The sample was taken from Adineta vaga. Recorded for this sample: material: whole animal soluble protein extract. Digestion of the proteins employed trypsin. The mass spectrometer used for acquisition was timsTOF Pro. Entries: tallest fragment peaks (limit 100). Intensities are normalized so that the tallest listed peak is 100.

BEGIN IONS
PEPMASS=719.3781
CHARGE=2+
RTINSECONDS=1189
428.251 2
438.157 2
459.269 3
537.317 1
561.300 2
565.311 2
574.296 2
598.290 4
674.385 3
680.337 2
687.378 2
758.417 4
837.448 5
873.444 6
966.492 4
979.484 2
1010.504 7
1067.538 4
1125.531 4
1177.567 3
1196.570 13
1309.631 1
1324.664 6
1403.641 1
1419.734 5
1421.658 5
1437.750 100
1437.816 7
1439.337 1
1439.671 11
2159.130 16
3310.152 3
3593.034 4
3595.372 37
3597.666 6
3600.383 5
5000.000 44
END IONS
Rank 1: LKADHDALDVANR
Confidence: secure, 99%
Calculated monoisotopic mass: 1436.7372 Da
Error: +3.1 ppm
Intensity explained: 47%
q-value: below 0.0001
Observed mass: 1436.742 Da
Annotated peaks: 428.251 b4, 459.269 y4, 537.317 a5, 565.311 b5, 574.296 y5, 680.337 b6, 687.378 y6, 758.417 y7, 873.444 y8, 979.484 b9, 1010.504 y9, 1125.531 y10, 1196.570 y11, 1324.664 y12, 1437.750 prec
Probably co-isolated: EDQTEYLEEKR (2+, m/z 720.34): 561.300 y4, 674.385 y5, 837.448 y6, 966.492 y7, 1067.538 y8